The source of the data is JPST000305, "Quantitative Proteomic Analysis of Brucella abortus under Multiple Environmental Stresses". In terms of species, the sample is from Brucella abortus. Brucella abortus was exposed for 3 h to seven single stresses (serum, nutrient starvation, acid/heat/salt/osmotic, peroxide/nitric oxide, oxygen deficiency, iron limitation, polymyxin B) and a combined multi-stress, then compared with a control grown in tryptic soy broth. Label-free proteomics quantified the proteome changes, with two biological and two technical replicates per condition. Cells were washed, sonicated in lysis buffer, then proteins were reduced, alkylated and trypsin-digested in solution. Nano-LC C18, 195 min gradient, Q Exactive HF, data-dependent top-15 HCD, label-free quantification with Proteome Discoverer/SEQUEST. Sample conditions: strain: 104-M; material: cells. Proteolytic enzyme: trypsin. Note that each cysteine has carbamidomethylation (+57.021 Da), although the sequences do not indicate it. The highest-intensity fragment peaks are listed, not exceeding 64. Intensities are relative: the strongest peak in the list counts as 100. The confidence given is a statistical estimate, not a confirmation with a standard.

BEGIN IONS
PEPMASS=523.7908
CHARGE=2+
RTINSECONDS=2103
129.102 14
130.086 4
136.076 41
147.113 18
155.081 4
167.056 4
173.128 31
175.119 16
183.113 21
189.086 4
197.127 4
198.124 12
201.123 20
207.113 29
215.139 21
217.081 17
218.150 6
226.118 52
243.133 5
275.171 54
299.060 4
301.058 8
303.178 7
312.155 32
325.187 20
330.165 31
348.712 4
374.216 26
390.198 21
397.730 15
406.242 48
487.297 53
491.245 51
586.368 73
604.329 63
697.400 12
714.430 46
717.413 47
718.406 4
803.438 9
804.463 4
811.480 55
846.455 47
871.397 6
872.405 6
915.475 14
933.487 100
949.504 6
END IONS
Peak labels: y1-H2O (129.102), y1-NH3 (130.086), y1 (147.113), a2 (173.128), b2-H2O (183.113), int SE-CO (189.086), int LT-H2O (197.127), b2 (201.123), int LT (215.139), int SE (217.081), y2 (218.150), int EI (243.133), y3 (275.171), b3-H2O (312.155), b3 (330.165), y4 (390.198), y5 (491.245), y6 (604.329), y7 (717.413), y8 (846.455), y9-H2O (915.475), y9 (933.487)
Top hit: ISEILTDGAK (0.99)
Elemental formula: C45H79N11O17 | Calculated monoisotopic mass: 1045.5655 Da | Share of listed intensity explained: 53% | Bond coverage: 9 of 9 | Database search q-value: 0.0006 | Organism: Brucella abortus